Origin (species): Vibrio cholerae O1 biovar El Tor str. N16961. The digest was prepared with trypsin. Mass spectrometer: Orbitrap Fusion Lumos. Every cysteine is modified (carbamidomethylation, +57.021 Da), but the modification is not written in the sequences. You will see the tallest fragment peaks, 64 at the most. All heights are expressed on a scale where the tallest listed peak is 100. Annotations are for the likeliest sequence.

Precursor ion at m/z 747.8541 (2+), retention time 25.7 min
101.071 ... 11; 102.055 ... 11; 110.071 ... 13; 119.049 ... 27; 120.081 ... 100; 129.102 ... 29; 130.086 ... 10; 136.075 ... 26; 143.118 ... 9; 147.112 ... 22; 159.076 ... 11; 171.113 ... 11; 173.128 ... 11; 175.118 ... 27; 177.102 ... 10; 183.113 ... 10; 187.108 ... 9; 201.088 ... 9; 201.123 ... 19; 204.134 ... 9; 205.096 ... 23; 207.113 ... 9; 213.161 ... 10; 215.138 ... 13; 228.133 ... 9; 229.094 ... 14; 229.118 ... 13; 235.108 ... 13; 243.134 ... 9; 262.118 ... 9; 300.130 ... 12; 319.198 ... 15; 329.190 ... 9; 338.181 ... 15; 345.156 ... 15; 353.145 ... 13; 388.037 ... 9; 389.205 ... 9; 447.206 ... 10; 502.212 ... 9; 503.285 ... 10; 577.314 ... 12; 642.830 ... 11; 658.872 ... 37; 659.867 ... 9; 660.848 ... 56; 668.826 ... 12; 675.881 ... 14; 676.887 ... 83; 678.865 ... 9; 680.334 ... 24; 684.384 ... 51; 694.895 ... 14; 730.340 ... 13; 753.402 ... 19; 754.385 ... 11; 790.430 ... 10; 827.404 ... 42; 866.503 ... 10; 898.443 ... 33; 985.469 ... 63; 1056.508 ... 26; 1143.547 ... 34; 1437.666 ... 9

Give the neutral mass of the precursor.
Using (m/z − 1.00728) × 2, the mass is 1493.694 Da.

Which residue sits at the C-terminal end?
Arginine, i.e. R.

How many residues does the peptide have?
Residue count: 14.

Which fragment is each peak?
{"y(1) +R": 175.118, "y(2) +Y": 338.181, "y(6)": 680.334, "y(7) +F": 827.404, "y(8) +A": 898.443, "y(9) +S": 985.469, "y(10) +A": 1056.508, "y(11) +S": 1143.547, "b(2) +FG": 205.096, "a(2)": 177.102, "int. FGG": 262.118, "imm(E)": 102.055, "imm(F)": 120.081, "imm(Y)": 136.075}

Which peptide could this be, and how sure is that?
{"FGFSASAFGGVEYR": "99%"}